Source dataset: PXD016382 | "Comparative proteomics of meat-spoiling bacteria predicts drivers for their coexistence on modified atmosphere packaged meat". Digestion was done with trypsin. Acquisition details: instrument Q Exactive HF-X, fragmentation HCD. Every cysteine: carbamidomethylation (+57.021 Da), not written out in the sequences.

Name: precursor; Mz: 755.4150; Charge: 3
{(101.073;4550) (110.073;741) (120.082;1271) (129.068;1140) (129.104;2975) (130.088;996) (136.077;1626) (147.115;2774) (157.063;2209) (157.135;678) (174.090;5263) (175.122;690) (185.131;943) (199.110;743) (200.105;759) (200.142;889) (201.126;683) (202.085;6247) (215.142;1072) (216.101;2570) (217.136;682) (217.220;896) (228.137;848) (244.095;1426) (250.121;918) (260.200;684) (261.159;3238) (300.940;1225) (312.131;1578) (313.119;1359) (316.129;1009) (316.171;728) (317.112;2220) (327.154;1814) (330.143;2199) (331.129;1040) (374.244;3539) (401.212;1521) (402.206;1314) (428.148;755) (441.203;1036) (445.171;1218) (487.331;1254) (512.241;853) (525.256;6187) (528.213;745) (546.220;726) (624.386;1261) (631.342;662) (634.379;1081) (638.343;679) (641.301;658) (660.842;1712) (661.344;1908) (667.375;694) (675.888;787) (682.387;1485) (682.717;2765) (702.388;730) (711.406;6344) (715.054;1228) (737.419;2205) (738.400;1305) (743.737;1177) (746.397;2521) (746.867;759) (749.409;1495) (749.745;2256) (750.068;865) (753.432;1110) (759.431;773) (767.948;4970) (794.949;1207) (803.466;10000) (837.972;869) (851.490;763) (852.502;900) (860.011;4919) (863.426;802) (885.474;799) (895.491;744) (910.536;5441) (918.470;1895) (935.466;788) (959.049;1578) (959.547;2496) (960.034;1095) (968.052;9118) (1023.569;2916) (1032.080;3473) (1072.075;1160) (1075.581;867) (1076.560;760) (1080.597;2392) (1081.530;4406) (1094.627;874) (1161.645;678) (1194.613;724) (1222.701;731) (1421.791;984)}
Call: NSQDTLAIAQQNKVEHILNK
Est. probability: 0.99
Modified residues: none | Intensity explained: 63% | Taxon: Carnobacterium divergens
Fragment ions: 101.073 -> immonium Q; 110.073 -> immonium H; 129.104 -> y1-H2O; 130.088 -> y1-NH3; 147.115 -> y1; 157.135 -> LA-CO internal; 174.090 -> a2; 185.131 -> LA internal; 200.105 -> AQ internal; 200.142 -> LN-CO internal; 202.085 -> b2; 215.142 -> TL internal; 216.101 -> SQ internal; 228.137 -> LN internal; 244.095 -> QD internal; 261.159 -> y2; 312.131 -> b3-H2O; 313.119 -> b3-NH3; 330.143 -> b3; 331.129 -> SQD internal; 374.244 -> y3; 428.148 -> b4-NH3; 445.171 -> b4; 487.331 -> y4; 528.213 -> b5-H2O; 546.220 -> b5; 624.386 -> y5; 641.301 -> b6-H2O; 667.375 -> y11-NH3 2+; 675.888 -> y11 2+; 702.388 -> y12-H2O 2+; 711.406 -> y12 2+; 749.409 -> p-H2O 3+; 749.745 -> p-NH3 3+; 753.432 -> y6; 759.431 -> y13-NH3 2+; 767.948 -> y13 2+; 794.949 -> y14-NH3 2+; 803.466 -> y14 2+; 851.490 -> y15-NH3 2+; 852.502 -> y7; 860.011 -> y15 2+; 910.536 -> y16 2+; 959.049 -> y17-H2O 2+; 959.547 -> y17-NH3 2+; 968.052 -> y17 2+; 1023.569 -> y18-NH3 2+; 1032.080 -> y18 2+; 1075.581 -> y19 2+; 1222.701 -> y10; 1421.791 -> y12